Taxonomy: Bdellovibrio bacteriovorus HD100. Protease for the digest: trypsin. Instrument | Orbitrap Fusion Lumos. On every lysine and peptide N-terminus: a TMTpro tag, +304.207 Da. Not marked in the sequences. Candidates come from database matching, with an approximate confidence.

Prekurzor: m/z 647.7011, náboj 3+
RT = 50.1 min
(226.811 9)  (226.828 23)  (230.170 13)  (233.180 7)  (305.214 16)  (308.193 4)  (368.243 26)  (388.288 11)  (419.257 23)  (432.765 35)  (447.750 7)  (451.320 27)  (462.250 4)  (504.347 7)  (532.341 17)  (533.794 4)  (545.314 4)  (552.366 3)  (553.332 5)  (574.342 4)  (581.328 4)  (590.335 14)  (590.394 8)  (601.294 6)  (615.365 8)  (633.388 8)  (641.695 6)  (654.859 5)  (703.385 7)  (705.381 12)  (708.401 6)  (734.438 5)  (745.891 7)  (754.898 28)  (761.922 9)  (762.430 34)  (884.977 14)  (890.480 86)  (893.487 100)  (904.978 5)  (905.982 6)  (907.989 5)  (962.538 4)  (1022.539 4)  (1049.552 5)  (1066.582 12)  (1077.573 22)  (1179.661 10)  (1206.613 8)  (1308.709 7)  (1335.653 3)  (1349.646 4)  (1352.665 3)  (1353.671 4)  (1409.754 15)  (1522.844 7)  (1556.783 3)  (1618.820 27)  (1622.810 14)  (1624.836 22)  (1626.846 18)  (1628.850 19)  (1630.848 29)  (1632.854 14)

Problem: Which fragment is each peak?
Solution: {"tag ion": 305.214, "y3^2": 368.243, "b1": 419.257, "y4^2": 432.765, "y1": 451.320, "a2": 504.347, "b2": 532.341, "y6^2": 533.794, "y7-H2O^2": 581.328, "y7^2": 590.335, "y2-NH3": 590.394, "b3": 633.388, "precursor-H2O^3": 641.695, "y8^2": 654.859, "y9^2": 705.381, "a4": 734.438, "b10^2": 745.891, "y10^2": 761.922, "b4": 762.430, "b6": 962.538, "y6-NH3": 1049.552, "y6": 1066.582, "b7": 1077.573, "y7": 1179.661, "b8": 1206.613, "y8": 1308.709, "y9": 1409.754, "y10": 1522.844}

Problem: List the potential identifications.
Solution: NITELSDEQRK 99%

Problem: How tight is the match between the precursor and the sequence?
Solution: Using the theoretical m/z of 647.7014, one obtains an error of -0.5 ppm.